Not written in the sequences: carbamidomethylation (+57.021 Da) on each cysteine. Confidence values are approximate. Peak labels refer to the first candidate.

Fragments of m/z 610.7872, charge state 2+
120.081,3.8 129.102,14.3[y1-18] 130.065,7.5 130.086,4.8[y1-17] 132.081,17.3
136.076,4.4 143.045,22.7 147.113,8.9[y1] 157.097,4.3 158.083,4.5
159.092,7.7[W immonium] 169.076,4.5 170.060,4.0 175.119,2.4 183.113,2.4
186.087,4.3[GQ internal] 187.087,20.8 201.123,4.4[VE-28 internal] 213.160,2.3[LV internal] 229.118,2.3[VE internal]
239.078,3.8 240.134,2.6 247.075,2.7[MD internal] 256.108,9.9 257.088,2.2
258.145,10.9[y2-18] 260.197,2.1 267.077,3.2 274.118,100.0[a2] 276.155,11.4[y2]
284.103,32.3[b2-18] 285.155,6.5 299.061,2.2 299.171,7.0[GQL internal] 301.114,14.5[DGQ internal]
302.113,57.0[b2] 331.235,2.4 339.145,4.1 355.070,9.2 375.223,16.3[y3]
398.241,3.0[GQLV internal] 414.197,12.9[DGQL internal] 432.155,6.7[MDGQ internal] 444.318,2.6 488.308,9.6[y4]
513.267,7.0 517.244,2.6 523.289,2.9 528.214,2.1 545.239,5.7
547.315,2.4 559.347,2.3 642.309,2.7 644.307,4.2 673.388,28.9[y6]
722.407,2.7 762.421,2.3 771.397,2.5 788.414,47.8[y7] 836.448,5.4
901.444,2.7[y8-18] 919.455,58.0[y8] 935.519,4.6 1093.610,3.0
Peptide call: DWMDGQLVEK
Confidence: almost certain
Modified residues: none
Calculated mass: 1219.5543 Da
Intensity explained: 70%
Organism: Homo sapiens
Observed mass: 1219.560 Da

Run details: Origin (species): Homo sapiens. These are HCD spectra.